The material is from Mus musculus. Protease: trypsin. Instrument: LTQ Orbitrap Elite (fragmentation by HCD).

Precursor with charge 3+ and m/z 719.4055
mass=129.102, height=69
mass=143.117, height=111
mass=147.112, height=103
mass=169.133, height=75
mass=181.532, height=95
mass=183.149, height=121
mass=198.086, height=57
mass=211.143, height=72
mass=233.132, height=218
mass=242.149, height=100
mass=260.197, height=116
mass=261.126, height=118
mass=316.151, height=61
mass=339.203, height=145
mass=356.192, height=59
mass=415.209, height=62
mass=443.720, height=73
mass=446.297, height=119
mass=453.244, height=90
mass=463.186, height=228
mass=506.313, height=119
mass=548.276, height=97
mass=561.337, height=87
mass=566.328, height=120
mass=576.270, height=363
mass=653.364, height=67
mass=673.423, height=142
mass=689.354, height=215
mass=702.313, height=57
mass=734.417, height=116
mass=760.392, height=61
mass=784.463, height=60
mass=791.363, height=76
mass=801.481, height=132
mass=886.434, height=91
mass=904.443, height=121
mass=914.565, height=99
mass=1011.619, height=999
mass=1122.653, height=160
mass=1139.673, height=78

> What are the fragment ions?
y1 147.112
y2 260.197
y4 446.297
y6 673.423
y7 801.481
y8 914.565
y9 1011.619
y9++ 506.313
y10 1139.673
b2 261.126
b4 463.186
b5 576.270
b6 689.354
b7 760.392
b9 904.443
y1-H2O 129.102
y7-NH3 784.463
y10-NH3 1122.653
y10-H2O++ 561.337
b9-H2O 886.434
a2 233.132
a5 548.276
int(PL-CO) 183.149
int(PL) 211.143
int(IQ) 242.149
int(ISD) 316.151
int(IQP) 339.203
int(LQN) 356.192
int(PLQN) 453.244
int(PLQNL) 566.328
int(PLQNLS) 653.364

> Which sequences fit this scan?
M(ox)ISDLIASGIQPLQNLSVLK (prob. 99%)

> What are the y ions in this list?
y1, y2, y4, y6, y7, y8, y9 and y10.